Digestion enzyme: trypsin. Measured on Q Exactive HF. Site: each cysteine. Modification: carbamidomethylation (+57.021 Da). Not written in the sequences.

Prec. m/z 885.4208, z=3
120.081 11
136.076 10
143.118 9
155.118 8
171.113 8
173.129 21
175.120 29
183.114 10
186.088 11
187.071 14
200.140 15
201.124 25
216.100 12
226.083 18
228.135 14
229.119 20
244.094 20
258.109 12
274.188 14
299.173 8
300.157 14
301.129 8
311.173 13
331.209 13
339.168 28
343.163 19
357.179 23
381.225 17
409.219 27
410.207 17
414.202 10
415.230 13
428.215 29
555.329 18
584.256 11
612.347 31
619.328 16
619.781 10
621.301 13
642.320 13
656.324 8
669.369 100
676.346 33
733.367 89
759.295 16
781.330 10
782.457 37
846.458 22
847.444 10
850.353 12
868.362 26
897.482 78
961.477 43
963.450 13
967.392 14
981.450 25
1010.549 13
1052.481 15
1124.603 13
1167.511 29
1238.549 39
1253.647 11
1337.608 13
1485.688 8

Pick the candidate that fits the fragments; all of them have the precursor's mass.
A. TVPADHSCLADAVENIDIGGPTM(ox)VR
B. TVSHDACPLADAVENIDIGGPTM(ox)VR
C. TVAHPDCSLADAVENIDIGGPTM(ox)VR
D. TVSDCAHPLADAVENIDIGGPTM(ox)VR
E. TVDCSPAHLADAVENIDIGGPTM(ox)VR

The peptide is TVAHPDCSLADAVENIDIGGPTM(ox)VR (C). Matched b and y ions by option: 17 for A, 16 for B, 19 for C, 16 for D and 16 for E.

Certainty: 0.99
Fragment ions: 175.120 y1 | 274.188 y2 | 619.328 y5 | 676.346 y6 | 733.367 y7 | 846.458 y8 | 961.477 y9 | 201.124 b2 | 409.219 b4 | 621.301 b6 | 781.330 b7 | 868.362 b8 | 981.450 b9 | 1052.481 b10 | 1167.511 b11 | 584.256 b11(2+) | 1238.549 b12 | 619.781 b12(2+) | 1337.608 b13 | 555.329 y5-CH4SO | 612.347 y6-CH4SO | 669.369 y7-CH4SO | 782.457 y8-CH4SO | 897.482 y9-CH4SO | 1124.603 y11-CH4SO | 1253.647 y12-CH4SO | 183.114 b2-H2O | 850.353 b8-H2O | 173.129 a2 | 381.225 a4 | 143.118 int. VA-CO | 171.113 int. VA | 187.071 int. AD | 200.140 int. NI-CO | 216.100 int. EN-CO | 226.083 int. EN-H2O | 228.135 int. NI | 229.119 int. VE | 244.094 int. EN | 258.109 int. ADA | 300.157 int. LAD | 339.168 int. ENI-H2O | 343.163 int. VEN | 357.179 int. ENI | 414.202 int. AVEN